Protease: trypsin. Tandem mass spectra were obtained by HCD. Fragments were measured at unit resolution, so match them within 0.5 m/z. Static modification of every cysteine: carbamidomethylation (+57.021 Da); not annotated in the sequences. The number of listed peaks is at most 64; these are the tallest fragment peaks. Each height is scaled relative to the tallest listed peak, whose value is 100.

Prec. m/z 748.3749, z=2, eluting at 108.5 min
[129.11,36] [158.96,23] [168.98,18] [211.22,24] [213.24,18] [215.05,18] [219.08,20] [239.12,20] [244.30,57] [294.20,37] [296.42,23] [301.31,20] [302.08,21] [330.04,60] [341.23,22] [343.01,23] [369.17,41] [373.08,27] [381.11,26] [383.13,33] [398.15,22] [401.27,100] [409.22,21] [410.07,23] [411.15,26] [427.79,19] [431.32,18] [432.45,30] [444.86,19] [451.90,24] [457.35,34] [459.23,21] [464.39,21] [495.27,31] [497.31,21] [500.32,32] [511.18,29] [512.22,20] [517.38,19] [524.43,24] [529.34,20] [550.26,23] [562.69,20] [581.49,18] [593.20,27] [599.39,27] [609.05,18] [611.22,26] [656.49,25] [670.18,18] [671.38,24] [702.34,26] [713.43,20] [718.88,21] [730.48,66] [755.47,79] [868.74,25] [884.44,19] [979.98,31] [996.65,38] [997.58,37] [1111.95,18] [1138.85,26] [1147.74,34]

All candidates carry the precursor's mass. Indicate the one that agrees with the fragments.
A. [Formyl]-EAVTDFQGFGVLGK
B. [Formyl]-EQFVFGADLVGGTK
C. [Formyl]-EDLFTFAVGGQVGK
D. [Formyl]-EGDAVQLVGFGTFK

Candidate D: [Formyl]-EGDAVQLVGFGTFK. Matched b and y ions per candidate: 1 for A, 3 for B, 2 for C and 12 for D.

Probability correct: 0.90
Peak labels:
294.20  y2+
599.39  y5+
656.49  y6+
755.47  y7+
996.65  y9+
670.18  y13++
215.05  b2+
330.04  b3+
401.27  b4+
500.32  b5+
129.11  y1-H2O+
383.13  b4-H2O+
611.22  b6-NH3+
302.08  a3+
713.43  a7+